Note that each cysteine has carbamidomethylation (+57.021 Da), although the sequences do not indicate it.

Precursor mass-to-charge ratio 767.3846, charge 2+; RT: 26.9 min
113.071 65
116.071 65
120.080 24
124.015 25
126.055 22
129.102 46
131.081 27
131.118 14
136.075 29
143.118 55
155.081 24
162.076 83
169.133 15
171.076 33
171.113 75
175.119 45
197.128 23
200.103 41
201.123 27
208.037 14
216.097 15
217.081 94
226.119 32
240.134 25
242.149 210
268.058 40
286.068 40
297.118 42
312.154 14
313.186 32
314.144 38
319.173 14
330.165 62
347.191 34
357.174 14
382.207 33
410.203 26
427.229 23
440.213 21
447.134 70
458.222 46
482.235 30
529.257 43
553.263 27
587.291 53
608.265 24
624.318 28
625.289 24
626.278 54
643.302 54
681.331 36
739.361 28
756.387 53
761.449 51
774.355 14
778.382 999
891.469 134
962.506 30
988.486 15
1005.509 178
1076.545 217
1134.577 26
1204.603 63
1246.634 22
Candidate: TDIQANIPGAAYSGR (prob. 0.99)
Mods: none; Cleavages seen: 10 of 14; Taxon: Homo sapiens; Residues whose order the peaks leave open: T1-D2, G9-A11, S13-G14
Peak assignments: y8 (778.382); y11 (1076.545); IQ internal (242.149); y10 (1005.509); y9 (891.469); b2 (217.081); y12 (1204.603); b3 (330.165); b6-NH3 (626.278); b6 (643.302); b7 (756.387); b4 (458.222); y1 (175.119); b5 (529.257); QA internal (200.103); QAN internal (314.144); y7 (681.331); NIPG internal (382.207); PGA internal (226.119); IQA internal (313.186); y4 (482.235); imm Y (136.075); b7-NH3 (739.361); PG internal (155.081); b6-H2O (625.289); IQAN internal (427.229); b4-H2O (440.213); y10-NH3 (988.486); b3-H2O (312.154); y3 (319.173); DIQ internal (357.174)

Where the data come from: This sample is of Homo sapiens origin. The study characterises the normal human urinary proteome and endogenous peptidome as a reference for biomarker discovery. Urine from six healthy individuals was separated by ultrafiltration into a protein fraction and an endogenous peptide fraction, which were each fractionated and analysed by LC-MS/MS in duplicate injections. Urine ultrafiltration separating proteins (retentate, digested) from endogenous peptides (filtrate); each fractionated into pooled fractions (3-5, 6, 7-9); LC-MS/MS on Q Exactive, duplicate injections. Experimental condition: material: urine; clinical group: healthy; extract: protein fraction (ultrafiltration retentate, digested); fraction: fraction 3-5; method: LC-MS/MS, Q Exactive. Note that fragmentation was by HCD.